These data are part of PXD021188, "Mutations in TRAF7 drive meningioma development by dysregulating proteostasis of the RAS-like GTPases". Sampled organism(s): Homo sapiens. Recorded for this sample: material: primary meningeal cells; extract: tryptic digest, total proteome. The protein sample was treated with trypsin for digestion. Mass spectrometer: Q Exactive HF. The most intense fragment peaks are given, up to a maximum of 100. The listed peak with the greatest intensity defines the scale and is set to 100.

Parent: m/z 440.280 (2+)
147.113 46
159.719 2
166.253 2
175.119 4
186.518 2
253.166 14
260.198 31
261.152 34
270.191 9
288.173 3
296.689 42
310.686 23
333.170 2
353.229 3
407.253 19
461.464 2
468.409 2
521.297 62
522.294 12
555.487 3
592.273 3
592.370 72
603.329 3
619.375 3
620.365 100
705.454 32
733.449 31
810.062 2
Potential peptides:
* LRHNVIK, probability 98%
PTMs: none; Formula: C39H70N14O9; Cleavages seen: 5 of 6; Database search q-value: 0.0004; Source protein: 26S proteasome non-ATPase regulatory subunit 3 (PSMD3, O43242); Species: Homo sapiens; Neutral mass: 878.545 Da; Stretches of unproven order: L1-R2
Ions assigned: 147.113 -> y1 +K; 260.198 -> y2 +I; 270.191 -> b2 +LR; 407.253 -> b3 +H; 521.297 -> b4 +N; 261.152 -> b4²⁺; 620.365 -> b5 +V; 310.686 -> b5²⁺; 733.449 -> b6 +I; 253.166 -> b2-NH3; 592.370 -> a5; 705.454 -> a6